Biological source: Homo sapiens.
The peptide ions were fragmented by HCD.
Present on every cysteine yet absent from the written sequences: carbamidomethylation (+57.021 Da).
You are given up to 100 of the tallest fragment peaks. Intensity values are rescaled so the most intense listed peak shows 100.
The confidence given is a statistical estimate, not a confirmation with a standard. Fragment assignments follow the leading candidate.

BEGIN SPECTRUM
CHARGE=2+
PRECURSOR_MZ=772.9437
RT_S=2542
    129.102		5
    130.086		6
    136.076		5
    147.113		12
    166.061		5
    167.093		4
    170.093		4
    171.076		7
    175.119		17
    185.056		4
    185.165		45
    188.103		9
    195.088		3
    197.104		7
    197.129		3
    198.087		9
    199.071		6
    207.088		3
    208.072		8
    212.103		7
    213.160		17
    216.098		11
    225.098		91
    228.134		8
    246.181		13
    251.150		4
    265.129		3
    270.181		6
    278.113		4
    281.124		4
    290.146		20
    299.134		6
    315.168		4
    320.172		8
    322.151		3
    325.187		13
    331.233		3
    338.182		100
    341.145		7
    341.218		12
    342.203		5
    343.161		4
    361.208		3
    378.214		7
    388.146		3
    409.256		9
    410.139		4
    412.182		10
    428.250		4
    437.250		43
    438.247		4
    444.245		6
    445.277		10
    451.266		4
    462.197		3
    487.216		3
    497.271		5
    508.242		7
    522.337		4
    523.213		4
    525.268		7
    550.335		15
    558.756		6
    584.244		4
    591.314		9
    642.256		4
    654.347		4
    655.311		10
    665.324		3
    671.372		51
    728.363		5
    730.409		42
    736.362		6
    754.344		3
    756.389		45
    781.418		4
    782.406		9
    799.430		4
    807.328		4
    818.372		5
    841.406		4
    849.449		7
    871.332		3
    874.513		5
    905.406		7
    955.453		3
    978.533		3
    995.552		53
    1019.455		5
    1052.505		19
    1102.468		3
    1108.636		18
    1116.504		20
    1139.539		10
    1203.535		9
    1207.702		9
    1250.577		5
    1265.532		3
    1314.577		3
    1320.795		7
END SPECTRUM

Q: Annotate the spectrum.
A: [(129.102, "y1-H2O"), (130.086, "y1-NH3"), (147.113, "y1"), (185.165, "int(LV-CO)"), (197.104, "a2"), (197.129, "int(PV)"), (207.088, "b2-H2O"), (213.160, "int(LV)"), (225.098, "b2"), (228.134, "int(VQ)"), (251.150, "int(HL)"), (320.172, "b3-H2O"), (325.187, "int(PVQ)"), (331.233, "y3"), (338.182, "b3"), (341.145, "int(PEN)"), (409.256, "a4"), (412.182, "int(PENA)"), (428.250, "y4-NH3"), (437.250, "b4"), (445.277, "y4"), (522.337, "a5"), (525.268, "int(PENAL)"), (550.335, "b5"), (654.347, "y6-NH3"), (665.324, "int(PVQPEN)"), (671.372, "y6"), (781.418, "y7-H2O"), (782.406, "y7-NH3"), (799.430, "y7"), (874.513, "b8"), (978.533, "y9-NH3"), (995.552, "y9"), (1108.636, "y10"), (1207.702, "y11"), (1320.795, "y12")]

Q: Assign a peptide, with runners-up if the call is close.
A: SHLVLPVQPENALK [0.99]

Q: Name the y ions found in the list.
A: y1, y3, y4, y6, y7, y9, y10, y11 and y12.

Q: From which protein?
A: Torsin-1A-interacting protein 1 (TOR1AIP1, Q5JTV8), residues 565 to 578.

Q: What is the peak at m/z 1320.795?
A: m/z 1320.795 is identified as y12, representing the last 12 residues (LVLPVQPENALK), charge 1+.